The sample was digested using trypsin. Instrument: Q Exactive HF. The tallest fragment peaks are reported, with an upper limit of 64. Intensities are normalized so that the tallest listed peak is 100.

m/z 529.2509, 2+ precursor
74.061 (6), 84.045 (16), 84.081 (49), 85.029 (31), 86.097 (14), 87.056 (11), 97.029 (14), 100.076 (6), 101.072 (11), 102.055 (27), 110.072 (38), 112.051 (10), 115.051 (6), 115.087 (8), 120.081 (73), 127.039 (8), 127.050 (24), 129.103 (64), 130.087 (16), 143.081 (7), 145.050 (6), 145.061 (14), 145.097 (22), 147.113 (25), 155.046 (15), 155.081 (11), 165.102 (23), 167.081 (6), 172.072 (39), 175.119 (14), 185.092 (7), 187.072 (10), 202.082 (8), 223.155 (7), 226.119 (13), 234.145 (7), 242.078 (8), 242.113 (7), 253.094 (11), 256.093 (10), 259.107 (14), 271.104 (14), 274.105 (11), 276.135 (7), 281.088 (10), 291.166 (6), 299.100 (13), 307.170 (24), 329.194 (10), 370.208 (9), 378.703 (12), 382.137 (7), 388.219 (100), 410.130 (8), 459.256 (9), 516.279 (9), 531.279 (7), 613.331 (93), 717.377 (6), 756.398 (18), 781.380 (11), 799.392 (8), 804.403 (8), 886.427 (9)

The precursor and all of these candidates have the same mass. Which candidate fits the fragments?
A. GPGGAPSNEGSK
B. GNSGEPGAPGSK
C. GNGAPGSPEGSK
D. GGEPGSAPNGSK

The answer is B. Matched b and y fragment ions: 4 for A, 12 for B, 5 for C and 4 for D.

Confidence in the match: firm, 99%
Labelled peaks:
84.045: immonium E-H2O
84.081: immonium K-NH3
87.056: immonium N
102.055: immonium E
129.103: y1-H2O
130.087: y1-NH3
147.113: y1
155.046: b2-NH3
172.072: b2
226.119: internal PGA
234.145: y2
242.078: b3-NH3
242.113: internal PGS
256.093: internal SGE-H2O
259.107: b3
274.105: internal SGE
291.166: y3
299.100: b4-NH3
307.170: y7^2
370.208: y4-H2O
388.219: y4
459.256: y5
516.279: y6
613.331: y7
781.380: y9-H2O
799.392: y9
886.427: y10